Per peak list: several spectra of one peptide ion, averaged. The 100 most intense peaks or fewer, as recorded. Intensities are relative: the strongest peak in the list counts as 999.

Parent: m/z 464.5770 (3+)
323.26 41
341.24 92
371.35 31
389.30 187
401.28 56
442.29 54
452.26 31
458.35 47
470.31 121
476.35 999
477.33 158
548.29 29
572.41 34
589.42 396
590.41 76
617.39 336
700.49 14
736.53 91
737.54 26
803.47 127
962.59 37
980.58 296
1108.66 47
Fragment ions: y3 at 389.30; y4 at 476.35; y5 at 589.42; y6 at 736.53; y8 at 980.58; y9 at 1108.66; b7 at 803.47; y3-H2O at 371.35; y4-H2O at 458.35; y5-NH3 at 572.41; y8-H2O at 962.59; y4 M+1 at 477.33; y5 M+1 at 590.41; y6 M+1 at 737.54
Candidate: ADPKDEFLSTLR, 99%
PTMs: none
Chemical formula: C61H98N16O21

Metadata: The sample derives from Zea mays. MS2 fragmentation method: HCD. Fragment m/z values are accurate only to about 0.5.